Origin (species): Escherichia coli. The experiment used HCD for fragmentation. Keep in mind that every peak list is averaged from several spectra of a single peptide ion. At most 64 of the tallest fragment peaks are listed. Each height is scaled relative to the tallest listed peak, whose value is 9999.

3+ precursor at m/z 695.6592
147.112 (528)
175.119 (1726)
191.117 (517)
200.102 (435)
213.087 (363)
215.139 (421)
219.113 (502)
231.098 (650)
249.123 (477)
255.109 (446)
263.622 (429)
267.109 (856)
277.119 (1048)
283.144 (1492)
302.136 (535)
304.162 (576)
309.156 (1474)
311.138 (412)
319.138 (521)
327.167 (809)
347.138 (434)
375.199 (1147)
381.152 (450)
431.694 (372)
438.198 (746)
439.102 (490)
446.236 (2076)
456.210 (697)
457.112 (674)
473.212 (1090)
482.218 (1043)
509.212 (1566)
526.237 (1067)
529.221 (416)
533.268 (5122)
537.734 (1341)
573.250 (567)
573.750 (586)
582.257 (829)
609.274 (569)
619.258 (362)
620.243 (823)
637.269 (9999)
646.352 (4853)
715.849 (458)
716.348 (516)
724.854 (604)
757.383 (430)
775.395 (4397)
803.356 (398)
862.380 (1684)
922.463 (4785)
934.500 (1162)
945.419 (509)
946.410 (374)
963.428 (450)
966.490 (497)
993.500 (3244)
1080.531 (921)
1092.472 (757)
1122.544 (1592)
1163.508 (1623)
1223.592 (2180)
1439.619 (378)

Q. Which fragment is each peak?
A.
y_1 175.119
y_2 304.162
y_3 375.199
y_4 446.236
y_5 533.268
y_6 646.352
y_7 775.395
y_8 922.463
y_9 993.500
y_10 1122.544
y_11 1223.592
y_13^2+ 724.854
b_2 267.109
b_3 381.152
b_4 509.212
b_4^2+ 255.109
b_5 637.269
b_5^2+ 319.138
b_7 862.380
b_7^2+ 431.694
b_8 963.428
b_8^2+ 482.218
b_9 1092.472
b_10 1163.508
b_10^2+ 582.257
b_12 1439.619
y_7-18 757.383
y_13-18^2+ 715.849
y_13-17^2+ 716.348
b_5-18 619.258
b_5-17 620.243
b_8-18 945.419
b_8-17 946.410
b_8-18^2+ 473.212
b_9-18^2+ 537.734
b_10-18^2+ 573.250
b_10-17^2+ 573.750
a_5 609.274
AF-28 internal 191.117
TE-18 internal 213.087
AF internal 219.113
TE internal 231.098
FE-28 internal 249.123
FE internal 277.119
TEA internal 302.136
PQT-18 internal 309.156
PQT internal 327.167
PQTE internal 456.210

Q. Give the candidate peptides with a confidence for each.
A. HENQQPQTEAFELSAAER, confident, 99%

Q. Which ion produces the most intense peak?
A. m/z 637.269 corresponds to b_5, i.e. the first 5 residues (HENQQ), charge 1+.

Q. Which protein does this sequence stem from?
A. NADH-quinone oxidoreductase subunit E (nuoE, P0AFD1), residues 2 to 19.

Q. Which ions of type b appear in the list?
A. b2, b3, b4, b5, b7, b8, b9, b10 and b12.